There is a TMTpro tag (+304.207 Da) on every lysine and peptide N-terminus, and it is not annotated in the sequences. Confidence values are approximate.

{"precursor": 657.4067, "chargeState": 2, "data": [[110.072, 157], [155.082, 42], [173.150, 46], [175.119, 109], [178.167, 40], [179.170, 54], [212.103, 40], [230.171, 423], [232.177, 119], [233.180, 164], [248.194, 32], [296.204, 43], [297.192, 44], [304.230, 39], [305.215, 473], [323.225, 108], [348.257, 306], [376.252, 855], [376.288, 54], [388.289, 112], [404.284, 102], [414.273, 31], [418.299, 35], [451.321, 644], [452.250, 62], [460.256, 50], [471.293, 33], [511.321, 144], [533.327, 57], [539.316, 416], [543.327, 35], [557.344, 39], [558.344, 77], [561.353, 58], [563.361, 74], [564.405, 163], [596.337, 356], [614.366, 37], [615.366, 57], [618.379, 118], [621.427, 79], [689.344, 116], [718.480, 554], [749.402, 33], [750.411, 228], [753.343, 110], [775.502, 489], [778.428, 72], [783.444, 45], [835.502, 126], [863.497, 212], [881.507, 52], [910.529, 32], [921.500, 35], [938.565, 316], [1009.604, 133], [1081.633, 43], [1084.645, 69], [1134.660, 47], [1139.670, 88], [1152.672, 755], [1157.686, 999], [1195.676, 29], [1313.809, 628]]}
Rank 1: AYGPGLK, almost certain, 99%
Calculated mass: 1312.8000 Da | Explained intensity: 55% | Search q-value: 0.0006 | From protein: Filamin-C (FLNC, Q14315) | Protein positions: 1067-1073 | Organism: Homo sapiens | Cleavage: one end was not made by the enzyme
Explained peaks: 451.321 y1 | 564.405 y2 | 621.427 y3 | 718.480 y4 | 775.502 y5 | 938.565 y6 | 376.252 b1 | 539.316 b2 | 596.337 b3 | 750.411 b5 | 863.497 b6 | 348.257 a1 | 511.321 a2 | 835.502 a6 | 1313.809 p | 155.082 GP internal | 212.103 GPG internal | 305.215 tag ion

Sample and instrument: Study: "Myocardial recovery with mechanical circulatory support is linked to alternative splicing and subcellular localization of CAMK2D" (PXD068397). The sample comes from Homo sapiens. Enzyme used for proteolysis: trypsin. Instrument = Q Exactive HF-X. Where isotope peaks gave a fragment's charge, it was converted to its singly charged m/z.